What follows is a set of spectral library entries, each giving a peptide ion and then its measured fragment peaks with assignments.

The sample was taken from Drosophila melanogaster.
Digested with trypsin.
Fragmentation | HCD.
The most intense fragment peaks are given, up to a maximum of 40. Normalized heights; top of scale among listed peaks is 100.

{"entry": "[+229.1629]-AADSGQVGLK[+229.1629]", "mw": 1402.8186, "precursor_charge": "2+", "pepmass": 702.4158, "mzs": [136.076, 176.160, 186.088, 188.160, 190.054, 230.170, 273.213, 301.208, 304.097, 344.249, 372.245, 375.134, 376.277, 487.273, 489.362, 546.383, 574.306, 591.404, 631.327, 645.452, 648.355, 693.906, 731.391, 759.386, 801.543, 830.459, 830.533, 858.454, 915.476, 917.565, 1000.565, 1028.561, 1032.593, 1103.629, 1174.668, 1228.682, 1231.684, 1245.706, 1248.714, 1249.710], "intensities": [9, 7, 7, 8, 20, 100, 21, 32, 11, 10, 17, 7, 51, 70, 12, 55, 12, 7, 16, 25, 7, 8, 24, 61, 18, 11, 13, 30, 31, 37, 7, 11, 11, 16, 15, 10, 7, 34, 21, 41], "label": ["", "", "int GQ", "", "", "tag ion", "a1", "b1", "", "a2", "b2", "", "y1", "b3", "y2", "y3", "b4", "", "b5", "y4", "", "prec-NH3++", "a6", "b6", "", "a7", "y6", "b7", "b8", "y7", "a9", "b9", "y8", "y9", "", "", "", "", "", ""]}
Chance of being right: 0.99

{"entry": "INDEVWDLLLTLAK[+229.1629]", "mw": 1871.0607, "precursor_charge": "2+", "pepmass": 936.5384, "mzs": [120.081, 136.076, 138.605, 159.092, 183.113, 187.144, 199.181, 201.124, 213.087, 227.176, 228.134, 229.119, 230.077, 230.170, 245.077, 285.087, 296.124, 301.984, 302.114, 310.213, 314.135, 326.135, 342.094, 342.203, 343.161, 344.146, 359.120, 376.276, 401.182, 415.198, 427.182, 433.297, 447.313, 458.188, 548.325, 560.324, 560.396, 661.445, 673.408, 774.530], "intensities": [40, 12, 10, 41, 23, 11, 11, 19, 15, 16, 26, 25, 41, 100, 26, 13, 16, 10, 35, 10, 13, 14, 17, 10, 46, 17, 61, 59, 12, 24, 12, 30, 64, 13, 12, 45, 33, 32, 28, 18], "label": ["", "", "", "immonium W", "", "", "", "", "", "", "b2", "", "", "tag ion", "", "", "", "", "", "", "", "b3-NH3", "", "int DLL", "b3", "int DEV", "int NDE", "y1", "int VWD", "int EVW", "", "", "y2", "int NDEV", "", "", "y3", "y4", "", "y5"]}
Chance of being right: 0.99

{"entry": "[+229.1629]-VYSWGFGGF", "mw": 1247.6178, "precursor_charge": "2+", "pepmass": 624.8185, "mzs": [103.055, 120.081, 120.746, 132.081, 136.076, 138.612, 139.698, 159.092, 166.086, 171.092, 176.160, 177.102, 188.160, 188.667, 199.087, 205.097, 210.966, 213.731, 223.108, 230.170, 230.176, 301.243, 301.973, 329.238, 464.307, 492.302, 551.340, 561.323, 571.698, 579.335, 607.877, 659.870, 693.377, 715.091, 737.416, 747.407, 765.413, 808.895, 822.436, 1263.902], "intensities": [6, 100, 2, 2, 2, 2, 1, 9, 34, 3, 2, 14, 2, 1, 3, 6, 1, 7, 7, 32, 4, 18, 1, 25, 5, 15, 5, 6, 1, 17, 1, 1, 4, 1, 7, 2, 3, 1, 4, 1], "label": ["", "immonium F", "", "", "immonium Y", "", "", "immonium W", "y1", "", "", "", "", "", "", "y2-H2O", "", "", "y2", "tag ion", "", "a1", "", "b1", "a2", "b2", "a3", "b3-H2O", "", "b3", "", "", "", "", "a4", "b4-H2O", "b4", "", "b5", ""]}
Chance of being right: 0.99